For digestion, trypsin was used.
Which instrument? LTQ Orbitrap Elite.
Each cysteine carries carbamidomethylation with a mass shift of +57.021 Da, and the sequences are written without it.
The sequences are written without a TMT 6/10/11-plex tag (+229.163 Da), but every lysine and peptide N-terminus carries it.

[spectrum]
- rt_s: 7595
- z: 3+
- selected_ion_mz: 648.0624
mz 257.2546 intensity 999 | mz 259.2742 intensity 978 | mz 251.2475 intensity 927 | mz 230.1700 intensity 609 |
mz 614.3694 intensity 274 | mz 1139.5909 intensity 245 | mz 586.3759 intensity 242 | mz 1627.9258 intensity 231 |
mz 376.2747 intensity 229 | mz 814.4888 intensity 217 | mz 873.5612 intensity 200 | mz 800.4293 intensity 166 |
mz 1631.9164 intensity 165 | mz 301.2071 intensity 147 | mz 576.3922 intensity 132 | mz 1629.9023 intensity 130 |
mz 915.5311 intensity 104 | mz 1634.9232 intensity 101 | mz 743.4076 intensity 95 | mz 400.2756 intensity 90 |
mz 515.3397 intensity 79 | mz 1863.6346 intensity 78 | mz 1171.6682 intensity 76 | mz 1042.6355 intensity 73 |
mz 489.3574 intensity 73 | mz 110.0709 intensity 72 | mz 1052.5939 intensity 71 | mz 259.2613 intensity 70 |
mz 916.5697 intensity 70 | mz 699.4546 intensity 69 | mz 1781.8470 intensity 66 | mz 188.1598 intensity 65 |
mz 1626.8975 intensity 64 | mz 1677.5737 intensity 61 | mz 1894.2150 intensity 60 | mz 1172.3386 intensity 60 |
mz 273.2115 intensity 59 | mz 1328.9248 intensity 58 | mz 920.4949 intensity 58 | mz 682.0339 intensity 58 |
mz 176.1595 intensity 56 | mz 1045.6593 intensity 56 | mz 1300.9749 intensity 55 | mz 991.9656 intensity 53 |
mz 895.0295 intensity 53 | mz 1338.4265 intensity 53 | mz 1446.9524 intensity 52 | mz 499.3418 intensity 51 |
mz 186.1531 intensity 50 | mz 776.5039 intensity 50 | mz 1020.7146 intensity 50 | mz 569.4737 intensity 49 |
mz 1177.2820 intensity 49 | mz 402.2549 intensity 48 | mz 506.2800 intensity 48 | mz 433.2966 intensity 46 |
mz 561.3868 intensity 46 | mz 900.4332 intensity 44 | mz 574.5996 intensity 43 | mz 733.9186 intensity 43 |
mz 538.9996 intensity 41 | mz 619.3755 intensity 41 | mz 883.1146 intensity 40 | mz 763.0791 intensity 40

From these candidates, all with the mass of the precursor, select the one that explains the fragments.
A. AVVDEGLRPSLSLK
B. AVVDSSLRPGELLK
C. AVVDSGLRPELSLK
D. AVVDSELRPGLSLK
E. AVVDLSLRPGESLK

The answer is A.

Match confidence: 0.99
Marked peaks: 230.17 is tag ion, 273.21 is a1, 301.21 is b1, 376.27 is y1, 400.28 is b2, 489.36 is y2, 499.34 is b3, 515.34 is y7++, 576.39 is y3, 586.38 is a4, 614.37 is b4, 743.41 is b5, 776.50 is y5, 800.43 is b6, 873.56 is y6, 1052.59 is b8-NH3